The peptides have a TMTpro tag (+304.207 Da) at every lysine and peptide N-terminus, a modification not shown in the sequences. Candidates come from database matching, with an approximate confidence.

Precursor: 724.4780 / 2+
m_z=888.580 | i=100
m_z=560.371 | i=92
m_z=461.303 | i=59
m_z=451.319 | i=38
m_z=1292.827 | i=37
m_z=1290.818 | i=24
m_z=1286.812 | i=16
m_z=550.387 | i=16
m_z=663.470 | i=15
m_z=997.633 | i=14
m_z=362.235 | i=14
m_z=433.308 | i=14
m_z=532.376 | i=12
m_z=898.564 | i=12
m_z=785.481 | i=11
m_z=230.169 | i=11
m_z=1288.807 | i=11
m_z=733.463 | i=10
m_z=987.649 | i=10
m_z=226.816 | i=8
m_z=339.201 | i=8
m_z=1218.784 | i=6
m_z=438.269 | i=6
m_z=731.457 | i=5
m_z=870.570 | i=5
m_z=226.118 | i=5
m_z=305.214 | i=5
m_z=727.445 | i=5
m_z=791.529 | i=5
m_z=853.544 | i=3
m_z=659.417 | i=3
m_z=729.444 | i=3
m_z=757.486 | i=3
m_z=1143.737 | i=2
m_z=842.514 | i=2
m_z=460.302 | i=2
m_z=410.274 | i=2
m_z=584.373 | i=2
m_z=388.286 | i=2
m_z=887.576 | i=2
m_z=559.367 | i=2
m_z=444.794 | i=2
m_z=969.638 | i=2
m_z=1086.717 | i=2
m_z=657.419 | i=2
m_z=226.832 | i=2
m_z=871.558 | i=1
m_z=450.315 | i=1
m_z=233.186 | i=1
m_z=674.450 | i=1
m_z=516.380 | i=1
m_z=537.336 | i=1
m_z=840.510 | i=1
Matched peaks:
451.319	y1 +K
550.387	y2 +V
663.470	y3 +L
791.529	y4 +Q
888.580	y5 +P
444.794	y5^2
987.649	y6 +V
1086.717	y7 +V
362.235	b1 +G
461.303	b2 +V
560.371	b3 +V
657.419	b4 +P
785.481	b5 +Q
898.564	b6 +L
997.633	b7 +V
871.558	y5-NH3
433.308	a2
532.376	a3
757.486	a5
870.570	a6
969.638	a7
226.118	int PQ
339.201	int PQL
438.269	int VPQL
305.214	cleaved tag
Candidate: GVVPQLVK
Posterior probability: 99%
Mass error: -0.3 ppm; Explained intensity: 73%; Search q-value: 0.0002

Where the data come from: The digestion used trypsin. Spectra from Orbitrap Fusion Lumos.